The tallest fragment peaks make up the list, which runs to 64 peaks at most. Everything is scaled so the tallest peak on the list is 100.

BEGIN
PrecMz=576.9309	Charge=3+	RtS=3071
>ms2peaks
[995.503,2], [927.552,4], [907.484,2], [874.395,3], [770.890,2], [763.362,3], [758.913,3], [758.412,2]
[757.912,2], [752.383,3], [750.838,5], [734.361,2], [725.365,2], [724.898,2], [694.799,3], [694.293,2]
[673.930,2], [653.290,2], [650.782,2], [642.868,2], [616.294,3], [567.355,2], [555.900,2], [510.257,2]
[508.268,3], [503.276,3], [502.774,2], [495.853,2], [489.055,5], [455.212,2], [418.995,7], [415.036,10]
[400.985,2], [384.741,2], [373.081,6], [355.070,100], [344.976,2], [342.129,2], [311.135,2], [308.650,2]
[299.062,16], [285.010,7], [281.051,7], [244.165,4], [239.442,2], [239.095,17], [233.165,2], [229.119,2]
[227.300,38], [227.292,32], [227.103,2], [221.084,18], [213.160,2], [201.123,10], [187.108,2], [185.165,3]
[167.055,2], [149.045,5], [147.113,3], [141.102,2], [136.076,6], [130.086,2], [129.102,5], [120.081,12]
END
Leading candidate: DLISHDEM(ox)FSDIYK (weak, 40%)
Measured neutral mass: 1727.771 Da
Interpreted peaks: 120.081 [imm. F]; 129.102 [y1-H2O]; 130.086 [y1-NH3]; 136.076 [imm. Y]; 147.113 [y1]; 201.123 [a2]; 229.119 [b2]; 650.782 [y10++]; 694.293 [y11++]; 694.799 [y11++ iso1]; 750.838 [y12++]

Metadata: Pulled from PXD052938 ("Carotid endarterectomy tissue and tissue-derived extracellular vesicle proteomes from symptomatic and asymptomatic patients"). Derived from Homo sapiens. The protease here was trypsin. Mass spectrometer Orbitrap Exploris 480, fragmentation HCD.